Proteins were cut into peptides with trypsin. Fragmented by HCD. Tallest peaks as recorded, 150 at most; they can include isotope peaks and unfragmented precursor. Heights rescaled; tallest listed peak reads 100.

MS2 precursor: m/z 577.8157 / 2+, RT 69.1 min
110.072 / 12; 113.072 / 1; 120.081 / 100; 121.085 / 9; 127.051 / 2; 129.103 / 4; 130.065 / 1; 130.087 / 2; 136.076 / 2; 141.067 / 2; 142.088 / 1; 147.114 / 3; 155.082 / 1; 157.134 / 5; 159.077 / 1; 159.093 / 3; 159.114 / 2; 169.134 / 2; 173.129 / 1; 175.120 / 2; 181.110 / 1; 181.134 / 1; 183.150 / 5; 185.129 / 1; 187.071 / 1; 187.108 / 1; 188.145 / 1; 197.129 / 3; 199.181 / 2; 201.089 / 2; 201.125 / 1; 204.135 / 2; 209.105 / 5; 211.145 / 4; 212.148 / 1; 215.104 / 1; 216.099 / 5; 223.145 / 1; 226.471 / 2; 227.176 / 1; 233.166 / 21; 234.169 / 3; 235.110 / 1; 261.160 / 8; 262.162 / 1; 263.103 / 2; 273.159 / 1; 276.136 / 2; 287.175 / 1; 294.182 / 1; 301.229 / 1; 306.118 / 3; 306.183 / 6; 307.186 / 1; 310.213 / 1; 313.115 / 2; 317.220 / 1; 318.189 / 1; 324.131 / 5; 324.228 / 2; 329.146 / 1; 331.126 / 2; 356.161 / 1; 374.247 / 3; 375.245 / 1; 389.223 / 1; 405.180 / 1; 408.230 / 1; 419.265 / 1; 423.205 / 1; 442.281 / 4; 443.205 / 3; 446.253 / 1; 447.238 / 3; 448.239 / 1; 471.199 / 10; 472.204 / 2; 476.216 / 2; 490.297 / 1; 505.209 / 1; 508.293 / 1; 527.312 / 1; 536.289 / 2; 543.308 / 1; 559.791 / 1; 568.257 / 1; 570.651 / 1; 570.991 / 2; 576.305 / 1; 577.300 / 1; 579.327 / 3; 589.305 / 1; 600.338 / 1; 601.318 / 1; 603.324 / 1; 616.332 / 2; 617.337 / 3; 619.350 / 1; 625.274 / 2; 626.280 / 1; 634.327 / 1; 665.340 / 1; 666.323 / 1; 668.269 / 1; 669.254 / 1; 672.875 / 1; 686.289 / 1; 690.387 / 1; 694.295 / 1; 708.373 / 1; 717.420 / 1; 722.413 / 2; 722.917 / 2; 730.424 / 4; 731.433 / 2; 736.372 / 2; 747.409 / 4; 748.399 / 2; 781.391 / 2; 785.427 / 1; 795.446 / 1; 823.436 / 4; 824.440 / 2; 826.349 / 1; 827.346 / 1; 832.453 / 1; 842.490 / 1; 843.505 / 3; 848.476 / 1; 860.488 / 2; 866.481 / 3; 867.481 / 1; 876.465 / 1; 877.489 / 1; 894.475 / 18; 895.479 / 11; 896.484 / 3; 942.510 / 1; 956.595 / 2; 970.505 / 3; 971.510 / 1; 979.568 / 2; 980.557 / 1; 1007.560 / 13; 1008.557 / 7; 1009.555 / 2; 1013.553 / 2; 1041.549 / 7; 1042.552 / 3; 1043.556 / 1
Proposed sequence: LFKM[Oxidation]TGSLNK
Confidence: medium, 65%
Observed mass: 1153.617 Da
Labelled peaks:
- 120.081: immonium F
- 121.085: immonium F M+1
- 129.103: y1-H2O
- 130.087: y1-NH3
- 141.067: int. TG-H2O
- 147.114: y1
- 159.077: int. TG
- 173.129: int. SL-CO
- 201.125: int. SL
- 233.166: a2
- 234.169: a2 M+1
- 261.160: b2
- 262.162: b2 M+1
- 374.247: y3
- 423.205: int. FKM[Oxidation]
- 536.289: b4
- 619.350: y6
- 781.391: b7
- 866.481: a8
- 867.481: a8 M+1
- 876.465: b8-H2O
- 894.475: b8
- 895.479: b8 M+1
- 896.484: b8 M+2
- 1041.549: y9
- 1042.552: y9 M+1
- 1043.556: y9 M+2